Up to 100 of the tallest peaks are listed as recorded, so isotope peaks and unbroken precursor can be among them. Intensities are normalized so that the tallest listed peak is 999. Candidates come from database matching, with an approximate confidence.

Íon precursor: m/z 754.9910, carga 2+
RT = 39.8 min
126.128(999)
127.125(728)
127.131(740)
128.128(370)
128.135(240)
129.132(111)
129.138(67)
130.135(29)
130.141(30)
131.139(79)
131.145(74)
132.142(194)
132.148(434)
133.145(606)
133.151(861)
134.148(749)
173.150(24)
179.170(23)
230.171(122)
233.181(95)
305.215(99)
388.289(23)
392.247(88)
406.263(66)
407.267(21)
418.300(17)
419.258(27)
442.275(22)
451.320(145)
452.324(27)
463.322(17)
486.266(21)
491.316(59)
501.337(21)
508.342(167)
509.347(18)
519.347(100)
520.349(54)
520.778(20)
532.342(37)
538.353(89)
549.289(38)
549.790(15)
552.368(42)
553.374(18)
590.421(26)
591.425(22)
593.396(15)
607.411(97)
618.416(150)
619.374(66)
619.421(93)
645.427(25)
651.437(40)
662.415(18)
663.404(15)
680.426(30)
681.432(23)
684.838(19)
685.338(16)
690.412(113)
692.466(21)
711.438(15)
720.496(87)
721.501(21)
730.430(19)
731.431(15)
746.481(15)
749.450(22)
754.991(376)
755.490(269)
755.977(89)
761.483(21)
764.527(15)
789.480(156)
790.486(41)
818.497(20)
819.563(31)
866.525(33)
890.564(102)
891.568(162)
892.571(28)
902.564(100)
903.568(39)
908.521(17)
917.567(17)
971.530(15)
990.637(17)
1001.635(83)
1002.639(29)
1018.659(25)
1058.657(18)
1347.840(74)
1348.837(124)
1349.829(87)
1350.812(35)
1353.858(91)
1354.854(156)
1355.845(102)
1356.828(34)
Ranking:
1. [+304.2071]-SVQAVLVGK[+304.2071] (prob. 0.99)
Modifications: a TMTpro tag on the N-terminus and a TMTpro tag on K9; Calculated mass: 1507.9583 Da; Mass error: +6.1 ppm; Bonds covered: 8 of 8; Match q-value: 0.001; Source protein: E3 ubiquitin-protein ligase MYCBP2 (MYCBP2, O75592); Organism: Homo sapiens; Observed mass: 1507.967 Da; Order taken from the database: none
Fragment annotation: [(126.128, "reporter"), (127.125, "reporter"), (127.131, "reporter"), (128.128, "reporter"), (128.135, "reporter"), (129.132, "reporter"), (129.138, "reporter"), (130.135, "reporter"), (130.141, "reporter"), (131.139, "reporter"), (131.145, "reporter"), (132.142, "reporter"), (132.148, "reporter"), (133.145, "reporter"), (133.151, "reporter"), (134.148, "reporter"), (305.215, "whole tag"), (392.247, "b1"), (451.320, "y1"), (452.324, "y1 isotope"), (463.322, "a2"), (491.316, "b2"), (508.342, "y2"), (509.347, "y2 isotope"), (607.411, "y3"), (619.374, "b3"), (662.415, "a4"), (690.412, "b4"), (720.496, "y4"), (721.501, "y4 isotope"), (746.481, "prec-NH3++"), (754.991, "prec++"), (755.490, "prec++ isotope"), (761.483, "a5"), (789.480, "b5"), (790.486, "b5 isotope"), (819.563, "y5"), (902.564, "b6"), (903.568, "b6 isotope"), (1001.635, "b7"), (1002.639, "b7 isotope"), (1018.659, "y7"), (1058.657, "b8")]

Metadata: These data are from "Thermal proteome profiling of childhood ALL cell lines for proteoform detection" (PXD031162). Organism(s): Homo sapiens. The sample: material: cells; health: childhood B cell precursor acute lymphoblastic leukemia; extract: soluble protein after heat treatment; fraction: 56. Proteins were digested with trypsin. MS2 spectra: HCD, acquired on Q Exactive HF.